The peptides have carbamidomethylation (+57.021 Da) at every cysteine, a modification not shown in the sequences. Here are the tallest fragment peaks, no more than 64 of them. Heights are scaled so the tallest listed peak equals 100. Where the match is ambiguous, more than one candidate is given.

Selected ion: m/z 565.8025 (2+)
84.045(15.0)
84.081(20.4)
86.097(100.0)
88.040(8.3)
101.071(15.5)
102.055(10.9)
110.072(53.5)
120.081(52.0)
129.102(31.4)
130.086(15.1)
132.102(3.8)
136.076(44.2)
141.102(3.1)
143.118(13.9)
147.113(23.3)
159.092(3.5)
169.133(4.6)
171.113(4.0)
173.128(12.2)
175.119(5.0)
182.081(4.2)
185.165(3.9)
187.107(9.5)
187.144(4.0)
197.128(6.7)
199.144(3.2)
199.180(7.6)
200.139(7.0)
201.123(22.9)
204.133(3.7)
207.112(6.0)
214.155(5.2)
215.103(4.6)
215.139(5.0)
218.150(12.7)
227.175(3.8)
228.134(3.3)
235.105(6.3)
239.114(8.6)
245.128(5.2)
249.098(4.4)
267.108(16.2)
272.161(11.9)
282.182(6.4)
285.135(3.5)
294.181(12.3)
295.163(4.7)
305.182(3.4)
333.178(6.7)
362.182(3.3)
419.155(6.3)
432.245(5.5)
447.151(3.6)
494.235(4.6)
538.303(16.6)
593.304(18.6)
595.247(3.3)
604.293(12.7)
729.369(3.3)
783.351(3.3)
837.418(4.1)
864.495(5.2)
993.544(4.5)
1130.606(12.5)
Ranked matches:
#1 HELVRYDAK - 99%
Modified residues: none
Molecular formula: C50H79N15O15
Mass error: +2.2 ppm
Intensity explained: 55%
Bond coverage: 5 of 8
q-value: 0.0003
Protein match: NAD glycohydrolase translocation F5/8 type C domain-containing protein (Q3TZU4)
Protein's organism: Mus musculus
Observed mass: 1129.590 Da
Order taken from the database: L3-Y6
Ions assigned: imm. E-H2O = 84.05, imm. K-NH3 = 84.08, imm. L/I = 86.10, imm. D = 88.04, imm. E = 102.06, imm. H = 110.07, y1-H2O+ = 129.10, y1-NH3+ = 130.09, imm. Y = 136.08, y1+ = 147.11, y2-H2O+ = 200.14, y2-NH3+ = 201.12, y2+ = 218.15, a2+ = 239.11, b2-H2O+ = 249.10, b2+ = 267.11, y3+ = 333.18, b3-H2O+ = 362.18, y7+ = 864.50, y8+ = 993.54

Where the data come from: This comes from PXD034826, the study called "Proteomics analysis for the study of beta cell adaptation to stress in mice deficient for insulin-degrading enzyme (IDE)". Source organism: Mus musculus. Conditions of this sample: strain: NOD; material: pancreatic islets. enzyme=trypsin. Measurements were performed with timsTOF as the instrument. Fragment m/z values are singly charged equivalents where a charge could be assigned, and as recorded otherwise.